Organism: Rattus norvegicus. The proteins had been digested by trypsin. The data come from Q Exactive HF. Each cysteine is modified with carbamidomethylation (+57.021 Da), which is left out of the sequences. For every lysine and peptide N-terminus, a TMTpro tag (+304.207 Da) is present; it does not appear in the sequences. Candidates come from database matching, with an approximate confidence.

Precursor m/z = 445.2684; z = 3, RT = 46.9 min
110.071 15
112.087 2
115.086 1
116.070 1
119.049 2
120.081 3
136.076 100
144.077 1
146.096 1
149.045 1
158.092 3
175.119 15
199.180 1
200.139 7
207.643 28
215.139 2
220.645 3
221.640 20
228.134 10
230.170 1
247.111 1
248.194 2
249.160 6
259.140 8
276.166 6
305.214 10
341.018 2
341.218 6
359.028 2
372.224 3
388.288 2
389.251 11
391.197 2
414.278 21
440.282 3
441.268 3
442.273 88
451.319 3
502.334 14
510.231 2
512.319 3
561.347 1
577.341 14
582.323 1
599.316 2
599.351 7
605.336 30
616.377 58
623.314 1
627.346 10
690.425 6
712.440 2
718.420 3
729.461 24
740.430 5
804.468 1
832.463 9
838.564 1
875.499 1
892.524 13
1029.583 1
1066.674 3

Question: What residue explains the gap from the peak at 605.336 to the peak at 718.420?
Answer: The gap equals 113.084 and corresponds to leucine or isoleucine (L/I), which has a residue mass of 113.084.

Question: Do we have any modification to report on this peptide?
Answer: Nope.

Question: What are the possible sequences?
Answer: HYINLITR
Match confidence: very strong

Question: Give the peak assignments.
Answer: {"immonium H": 110.071, "immonium R-NH3": 112.087, "immonium Y": 136.076, "y1-NH3+": 158.092, "y1+": 175.119, "int. IN-CO": 200.139, "int. IT": 215.139, "b1++": 221.640, "int. IN": 228.134, "y2-NH3+": 259.140, "y2+": 276.166, "cleaved tag": 305.214, "int. INL": 341.218, "y3-NH3+": 372.224, "y3+": 389.251, "int. YIN": 391.197, "a1+": 414.278, "b1+": 442.273, "y4+": 502.334, "a2+": 577.341, "y5-NH3+": 599.351, "b2+": 605.336, "y5+": 616.377, "a3+": 690.425, "y6-NH3+": 712.440, "b3+": 718.420, "y6+": 729.461, "a4+": 804.468, "b4+": 832.463, "y7-NH3+": 875.499, "y7+": 892.524}

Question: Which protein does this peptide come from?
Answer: Pro-neuropeptide Y (Npy, P07808), residues 55 to 62.